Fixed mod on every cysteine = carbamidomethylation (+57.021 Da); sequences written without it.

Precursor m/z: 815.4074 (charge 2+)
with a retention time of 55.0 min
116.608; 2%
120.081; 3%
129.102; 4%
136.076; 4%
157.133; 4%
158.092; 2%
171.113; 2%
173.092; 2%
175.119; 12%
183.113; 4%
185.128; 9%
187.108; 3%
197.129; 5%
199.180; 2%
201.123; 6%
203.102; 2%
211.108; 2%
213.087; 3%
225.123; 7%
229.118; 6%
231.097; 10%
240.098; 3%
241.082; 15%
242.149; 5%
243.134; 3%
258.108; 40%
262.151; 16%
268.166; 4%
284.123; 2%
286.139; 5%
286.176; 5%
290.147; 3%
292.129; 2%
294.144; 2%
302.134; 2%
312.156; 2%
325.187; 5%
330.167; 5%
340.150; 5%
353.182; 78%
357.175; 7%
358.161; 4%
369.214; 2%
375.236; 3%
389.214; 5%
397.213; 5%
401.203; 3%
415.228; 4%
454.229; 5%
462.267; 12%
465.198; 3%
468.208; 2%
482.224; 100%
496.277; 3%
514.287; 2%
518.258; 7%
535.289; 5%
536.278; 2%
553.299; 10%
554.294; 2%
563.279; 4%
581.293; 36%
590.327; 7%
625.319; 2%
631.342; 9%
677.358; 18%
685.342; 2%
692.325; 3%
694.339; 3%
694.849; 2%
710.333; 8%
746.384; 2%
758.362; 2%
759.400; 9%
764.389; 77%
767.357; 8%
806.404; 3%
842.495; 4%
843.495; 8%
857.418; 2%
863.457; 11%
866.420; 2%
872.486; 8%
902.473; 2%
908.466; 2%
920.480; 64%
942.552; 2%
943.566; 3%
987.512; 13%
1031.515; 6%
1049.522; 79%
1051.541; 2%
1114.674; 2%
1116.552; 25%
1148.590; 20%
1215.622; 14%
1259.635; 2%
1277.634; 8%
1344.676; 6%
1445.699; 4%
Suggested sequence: (pyro)-QLQEVEGVSSQSISR
Confidence in the match: high
Close rivals: none
Bond coverage: 13 of 14
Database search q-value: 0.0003
Order taken from the database: Q1-L2
Assigned peaks: 158.092 [y1-NH3], 175.119 [y1], 183.113 [int(SI-H2O)], 187.108 [int(VS)], 197.129 [a2], 201.123 [int(SI)], 211.108 [int(EV-H2O)], 225.123 [b2], 229.118 [int(EV)], 240.098 [int(QE-H2O)], 242.149 [int(LQ)], 258.108 [int(QE)], 262.151 [y2], 286.139 [int(VEG)], 325.187 [a3], 340.150 [int(EVE-H2O)], 353.182 [b3], 357.175 [int(QEV)], 358.161 [int(EVE)], 375.236 [y3], 454.229 [a4], 462.267 [y4], 465.198 [b4-NH3], 482.224 [b4], 553.299 [a5], 563.279 [b5-H2O], 581.293 [b5], 590.327 [y5], 677.358 [y6], 692.325 [b6-H2O], 694.339 [y13-H2O^2+], 710.333 [b6], 746.384 [y7-H2O], 764.389 [y7], 767.357 [b7], 806.404 [prec-H2O^2+], 863.457 [y8], 866.420 [b8], 902.473 [y9-H2O], 920.480 [y9], 1031.515 [y10-H2O], 1049.522 [y10], 1148.590 [y11], 1277.634 [y12]

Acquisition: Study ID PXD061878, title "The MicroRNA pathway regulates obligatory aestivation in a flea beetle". The biological material was derived from Psylliodes chrysocephalus. Conditions of this sample: material: whole body, adult females (pool of 4). Enzyme: trypsin. Spectra were recorded on Q Exactive using HCD fragmentation.